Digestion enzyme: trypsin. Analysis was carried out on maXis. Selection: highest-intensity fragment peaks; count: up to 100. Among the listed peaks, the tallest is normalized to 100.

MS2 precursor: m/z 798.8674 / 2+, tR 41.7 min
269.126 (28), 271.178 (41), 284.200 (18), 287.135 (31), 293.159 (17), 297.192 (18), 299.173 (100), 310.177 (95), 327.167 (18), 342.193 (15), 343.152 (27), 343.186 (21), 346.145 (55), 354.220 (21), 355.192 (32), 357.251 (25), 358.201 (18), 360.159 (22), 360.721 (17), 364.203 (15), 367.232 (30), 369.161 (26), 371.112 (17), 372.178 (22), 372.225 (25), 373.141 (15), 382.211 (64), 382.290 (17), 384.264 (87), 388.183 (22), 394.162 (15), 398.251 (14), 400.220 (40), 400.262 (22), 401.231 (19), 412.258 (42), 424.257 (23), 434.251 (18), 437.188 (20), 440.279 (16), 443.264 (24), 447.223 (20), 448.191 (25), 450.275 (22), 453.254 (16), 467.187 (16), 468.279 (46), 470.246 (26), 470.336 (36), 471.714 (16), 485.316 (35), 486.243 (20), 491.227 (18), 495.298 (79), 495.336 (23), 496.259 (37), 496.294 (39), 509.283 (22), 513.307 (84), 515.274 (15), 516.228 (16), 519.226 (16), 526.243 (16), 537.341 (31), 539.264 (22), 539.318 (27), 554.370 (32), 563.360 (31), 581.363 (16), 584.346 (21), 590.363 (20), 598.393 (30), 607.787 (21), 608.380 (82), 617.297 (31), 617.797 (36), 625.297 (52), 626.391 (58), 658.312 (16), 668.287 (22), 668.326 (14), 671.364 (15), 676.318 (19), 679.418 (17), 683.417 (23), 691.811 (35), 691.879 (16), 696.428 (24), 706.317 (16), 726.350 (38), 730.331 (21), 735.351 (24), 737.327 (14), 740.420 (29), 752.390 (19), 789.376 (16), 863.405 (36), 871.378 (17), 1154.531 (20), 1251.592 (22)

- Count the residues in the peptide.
  13 residues in total.

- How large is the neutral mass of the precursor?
  Mass (neutral) 1595.720 Da, computed as (m/z − 1.00728) × 2.

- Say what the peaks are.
  310.18 = y2 | 346.15 = b3 | 496.26 = y3 | 617.30 = y10-H2O++ | 617.80 = y10-H2O++ M+1 | 625.30 = y4 | 691.81 = y11++ | 726.35 = y5 | 863.41 = y6 | 871.38 = b8 | 1154.53 = y9 | 1251.59 = y10

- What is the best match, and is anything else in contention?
  VDMPGSFHTEWYK
Posterior probability: 0.99